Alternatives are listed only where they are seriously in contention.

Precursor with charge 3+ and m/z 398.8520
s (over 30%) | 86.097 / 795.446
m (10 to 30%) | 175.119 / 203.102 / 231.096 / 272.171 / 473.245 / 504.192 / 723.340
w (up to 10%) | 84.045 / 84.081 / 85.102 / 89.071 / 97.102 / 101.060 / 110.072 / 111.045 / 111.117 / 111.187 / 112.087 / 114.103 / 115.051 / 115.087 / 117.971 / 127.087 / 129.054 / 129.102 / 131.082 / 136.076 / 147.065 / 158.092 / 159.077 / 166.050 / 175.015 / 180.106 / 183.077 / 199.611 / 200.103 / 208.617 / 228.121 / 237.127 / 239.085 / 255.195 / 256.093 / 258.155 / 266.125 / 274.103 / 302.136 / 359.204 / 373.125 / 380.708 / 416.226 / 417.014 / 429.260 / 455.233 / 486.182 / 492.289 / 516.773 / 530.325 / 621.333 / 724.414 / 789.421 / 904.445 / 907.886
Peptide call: (+42.01)-M(+15.99)DLFDVGPSR - 0.80 / another sequence or form - 0.20
Peak identities:
| m/z | ion |
|---|---|
| 86.10 | Imm-L/I |
| 112.09 | Imm-R-NH3 |
| 158.09 | y1-NH3 |
| 175.12 | y1 |
| 180.11 | y3(2+) |
| 199.61 | y4-H2O(2+) |
| 200.10 | y4-NH3(2+) |
| 208.62 | y4(2+) |
| 258.16 | y5(2+) |
| 359.20 | y3 |
| 416.23 | y4 |

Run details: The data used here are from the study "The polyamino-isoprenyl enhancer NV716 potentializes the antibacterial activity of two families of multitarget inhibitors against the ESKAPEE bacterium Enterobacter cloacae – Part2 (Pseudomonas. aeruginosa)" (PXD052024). The specimen is from Pseudomonas aeruginosa BWHPSA046. Experimental condition: strain: PAO1; material: total cell lysate; extract: streptavidin enrichment of desthiobiotin-clicked proteins. Digestion: trypsin. MS instrument: Q Exactive Plus. The peak lists were processed by MaxQuant, which moves fragments of known charge to their 1+ m/z.